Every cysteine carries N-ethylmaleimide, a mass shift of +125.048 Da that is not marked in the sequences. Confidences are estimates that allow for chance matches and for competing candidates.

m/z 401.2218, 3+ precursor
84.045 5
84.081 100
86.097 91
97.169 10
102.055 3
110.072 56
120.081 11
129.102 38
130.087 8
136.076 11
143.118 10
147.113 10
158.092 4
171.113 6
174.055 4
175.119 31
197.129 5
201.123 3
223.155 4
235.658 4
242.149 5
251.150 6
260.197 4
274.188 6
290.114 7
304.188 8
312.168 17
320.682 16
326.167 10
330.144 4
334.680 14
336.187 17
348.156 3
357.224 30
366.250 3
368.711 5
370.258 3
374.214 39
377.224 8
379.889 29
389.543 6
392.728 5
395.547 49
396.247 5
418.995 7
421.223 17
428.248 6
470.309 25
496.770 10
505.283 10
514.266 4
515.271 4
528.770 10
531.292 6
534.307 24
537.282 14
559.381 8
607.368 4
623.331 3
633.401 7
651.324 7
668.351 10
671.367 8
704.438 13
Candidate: KW(+31.99)ALHIM(+15.99)VR
Estimated confidence: probable
Formula: C54H88N16O13S
Theoretical neutral mass: 1200.6437 Da
Precursor mass error: -0.1 ppm
Organism: Drosophila melanogaster
Fragment annotation: 175.119 -> y1; 274.188 -> y2; 421.223 -> y3; 534.307 -> y4; 671.367 -> y5; 336.187 -> y5++; 392.728 -> y6++; 428.248 -> y7++; 537.282 -> y8++; 531.292 -> b4; 668.351 -> b5; 334.680 -> b5++; 158.092 -> y1-NH3; 357.224 -> y3-CH4SO; 470.309 -> y4-CH4SO; 607.368 -> y5-CH4SO; 304.188 -> y5-CH4SO++; 396.247 -> y7-CH4SO++; 505.283 -> y8-CH4SO++; 528.770 -> y8-NH3++; 330.144 -> b2-NH3; 651.324 -> b5-NH3; 326.167 -> b5-NH3++; 379.889 -> parent-CH4SO+++; 395.547 -> parent-NH3+++; 223.155 -> int. LH-CO; 251.150 -> int. LH; 290.114 -> int. W(+31.99)A; 84.081 -> K-NH3 immonium; 86.097 -> L/I immonium; 110.072 -> H immonium

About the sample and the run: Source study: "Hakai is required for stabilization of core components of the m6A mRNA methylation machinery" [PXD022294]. Taxonomy: Drosophila melanogaster. Sample conditions: strain: S2R+; material: cells; genotype: control knockdown (lacZ dsRNA). Protease used: trypsin. Fragmentation by HCD; spectra measured on Q Exactive Plus.